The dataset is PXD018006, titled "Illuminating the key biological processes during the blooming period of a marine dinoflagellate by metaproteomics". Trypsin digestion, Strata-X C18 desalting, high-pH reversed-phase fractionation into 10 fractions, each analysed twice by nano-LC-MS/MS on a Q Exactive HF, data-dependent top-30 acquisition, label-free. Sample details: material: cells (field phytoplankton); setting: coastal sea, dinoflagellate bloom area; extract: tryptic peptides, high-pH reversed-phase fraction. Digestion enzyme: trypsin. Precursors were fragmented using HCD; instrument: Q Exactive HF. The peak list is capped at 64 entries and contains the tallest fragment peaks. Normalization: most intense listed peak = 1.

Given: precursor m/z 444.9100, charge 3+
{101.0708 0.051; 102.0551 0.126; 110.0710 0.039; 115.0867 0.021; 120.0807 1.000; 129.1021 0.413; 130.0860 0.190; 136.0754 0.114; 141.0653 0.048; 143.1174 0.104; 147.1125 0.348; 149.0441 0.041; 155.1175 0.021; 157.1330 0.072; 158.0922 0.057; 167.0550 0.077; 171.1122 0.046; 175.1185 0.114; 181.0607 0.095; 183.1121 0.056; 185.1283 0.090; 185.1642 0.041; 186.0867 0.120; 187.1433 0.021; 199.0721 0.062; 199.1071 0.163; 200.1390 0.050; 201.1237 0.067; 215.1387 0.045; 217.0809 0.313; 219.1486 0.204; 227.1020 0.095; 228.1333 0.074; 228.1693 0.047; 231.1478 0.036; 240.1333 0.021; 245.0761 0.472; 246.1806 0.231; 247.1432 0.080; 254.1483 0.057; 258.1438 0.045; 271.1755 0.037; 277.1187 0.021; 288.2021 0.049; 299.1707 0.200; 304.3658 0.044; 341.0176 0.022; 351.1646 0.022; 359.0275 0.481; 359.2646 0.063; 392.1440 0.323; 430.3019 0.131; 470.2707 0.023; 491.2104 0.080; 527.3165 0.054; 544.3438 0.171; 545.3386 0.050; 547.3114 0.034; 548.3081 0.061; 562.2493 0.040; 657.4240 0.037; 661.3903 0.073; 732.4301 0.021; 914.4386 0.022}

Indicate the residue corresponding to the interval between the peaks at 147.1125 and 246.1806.
That is a gap of 99.0681, so it matches valine (V) (residue mass 99.0684).

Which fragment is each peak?
147.1125 y1+
246.1806 y2+
359.2646 y3+
430.3019 y4+
544.3438 y5+
657.4240 y6+
245.0761 b2+
392.1440 b3+
491.2104 b4+
562.2493 b5+
129.1021 y1-H2O+
130.0860 y1-NH3+
228.1693 y2-H2O+
527.3165 y5-NH3+
217.0809 a2+
143.1174 int VA-CO
157.1330 int AI-CO
158.0922 int AN-CO
171.1122 int VA
185.1283 int AI
186.0867 int AN
200.1390 int NI-CO
219.1486 int FV-CO
228.1333 int NI
247.1432 int FV
277.1187 int EF
299.1707 int ANI
102.0551 E immonium
120.0807 F immonium

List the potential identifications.
1) DEFVANINAIVK	99%